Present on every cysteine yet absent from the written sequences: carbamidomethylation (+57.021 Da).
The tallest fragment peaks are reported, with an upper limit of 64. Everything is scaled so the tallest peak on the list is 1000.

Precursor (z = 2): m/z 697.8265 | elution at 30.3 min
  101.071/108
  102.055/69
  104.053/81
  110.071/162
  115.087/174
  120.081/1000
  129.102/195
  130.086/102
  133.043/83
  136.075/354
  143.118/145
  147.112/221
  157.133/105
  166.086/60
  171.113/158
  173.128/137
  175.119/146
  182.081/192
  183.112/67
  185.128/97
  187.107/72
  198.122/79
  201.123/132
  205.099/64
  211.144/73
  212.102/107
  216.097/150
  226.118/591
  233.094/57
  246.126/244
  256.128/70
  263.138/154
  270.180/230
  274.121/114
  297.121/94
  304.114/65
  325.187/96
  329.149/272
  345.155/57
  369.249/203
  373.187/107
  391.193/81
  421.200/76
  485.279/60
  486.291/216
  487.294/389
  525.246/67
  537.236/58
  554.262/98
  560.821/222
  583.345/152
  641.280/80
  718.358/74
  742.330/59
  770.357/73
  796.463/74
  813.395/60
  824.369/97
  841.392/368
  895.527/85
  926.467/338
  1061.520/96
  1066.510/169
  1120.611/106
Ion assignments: 101.071 imm Q | 110.071 imm H | 120.081 imm F | 136.075 imm Y | 173.128 a2+ | 182.081 y1+ | 183.112 b2-H2O+ | 201.123 b2+ | 329.149 y2+ | 373.187 int(PQF) | 421.200 b8++ | 525.246 b10-NH3++ | 537.236 y4-NH3+ | 554.262 y4+ | 770.357 b7+ | 813.395 a8+ | 824.369 b8-NH3+ | 841.392 b8+ | 1066.510 b10+
Peptide: VTGFHNNAPQFY
Reliability: more likely than not
Measured neutral mass: 1393.638 Da

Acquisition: Source species: Arabidopsis thaliana. Sample details: material: anthers; time: flower stage 12-15; genotype: QQS overexpression (35S:QQS-Flag); extract: anti-FLAG immunoprecipitation. Proteins were digested with trypsin. Instrument used: LTQ. Fragmentation used: HCD.